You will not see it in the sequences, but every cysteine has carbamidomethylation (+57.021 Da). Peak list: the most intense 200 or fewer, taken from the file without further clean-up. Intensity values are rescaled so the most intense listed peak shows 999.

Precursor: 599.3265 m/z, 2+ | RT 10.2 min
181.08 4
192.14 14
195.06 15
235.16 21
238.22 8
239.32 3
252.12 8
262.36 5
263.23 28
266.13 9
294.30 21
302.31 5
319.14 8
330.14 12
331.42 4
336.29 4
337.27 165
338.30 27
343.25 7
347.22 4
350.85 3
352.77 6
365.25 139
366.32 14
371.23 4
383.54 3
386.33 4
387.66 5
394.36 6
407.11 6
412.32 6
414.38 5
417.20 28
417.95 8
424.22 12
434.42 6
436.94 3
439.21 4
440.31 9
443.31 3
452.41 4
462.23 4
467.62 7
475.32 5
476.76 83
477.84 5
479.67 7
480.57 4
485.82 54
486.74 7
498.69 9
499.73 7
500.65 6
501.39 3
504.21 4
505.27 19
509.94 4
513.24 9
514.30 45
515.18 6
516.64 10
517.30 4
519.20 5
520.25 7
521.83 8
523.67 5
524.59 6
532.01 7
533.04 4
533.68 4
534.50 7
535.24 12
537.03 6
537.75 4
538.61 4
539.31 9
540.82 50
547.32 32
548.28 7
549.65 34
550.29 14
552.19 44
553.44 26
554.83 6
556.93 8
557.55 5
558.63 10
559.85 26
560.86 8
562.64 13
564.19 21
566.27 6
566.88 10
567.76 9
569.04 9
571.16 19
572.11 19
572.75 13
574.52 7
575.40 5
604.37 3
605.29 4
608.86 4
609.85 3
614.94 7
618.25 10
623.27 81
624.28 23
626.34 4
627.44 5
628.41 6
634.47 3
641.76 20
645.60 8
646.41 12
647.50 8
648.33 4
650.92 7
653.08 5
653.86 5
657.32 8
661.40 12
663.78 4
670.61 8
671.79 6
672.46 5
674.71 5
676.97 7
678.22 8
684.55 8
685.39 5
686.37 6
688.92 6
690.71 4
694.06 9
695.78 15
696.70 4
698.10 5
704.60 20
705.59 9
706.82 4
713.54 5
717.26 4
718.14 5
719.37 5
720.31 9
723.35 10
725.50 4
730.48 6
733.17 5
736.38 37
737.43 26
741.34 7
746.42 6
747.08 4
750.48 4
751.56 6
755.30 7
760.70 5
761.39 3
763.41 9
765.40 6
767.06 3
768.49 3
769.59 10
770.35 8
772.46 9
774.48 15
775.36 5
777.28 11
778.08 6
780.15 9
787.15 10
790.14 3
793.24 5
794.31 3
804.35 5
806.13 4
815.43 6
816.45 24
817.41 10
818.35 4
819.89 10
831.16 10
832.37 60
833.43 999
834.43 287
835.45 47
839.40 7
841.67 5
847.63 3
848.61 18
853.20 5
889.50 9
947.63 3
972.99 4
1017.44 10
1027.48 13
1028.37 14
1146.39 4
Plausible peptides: {"VAGHPLAQNER(+6)": "near certain, 99%"}
Chemical formula: C44[13C]6H82N18O16
Calculated monoisotopic mass: 1196.6357 Da
Mass error: +2.3 ppm
Bonds covered: 6 of 10
Precursor neutral mass: 1196.638 Da
Residues whose order the peaks leave open: V1-A2, Q8-R11
Identified fragments: 552.19 y4, 623.27 y5, 736.38 y6, 833.43 y7, 417.20 y7²⁺, 485.82 y8²⁺, 514.30 y9²⁺, 365.25 b4, 816.45 y7-NH3, 476.76 y8-H2O²⁺, 540.82 y10-H2O²⁺, 337.27 a4, 547.32 a6, 366.32 b4 M+1, 624.28 y5 M+1, 817.41 y7-NH3 M+1, 834.43 y7 M+1

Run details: The sample originates from Homo sapiens. Conditions of this sample: strain: RPE-1; material: cell lysate; extract: GFP nanotrap immunoprecipitation; silac channels: GFP (light), GFP-SNX3 (medium), GFP-SNX12 (heavy). Cleavage enzyme: trypsin. Instrument: LTQ Orbitrap Velos (fragmentation by CID). Fragment tolerance: 0.5 m/z.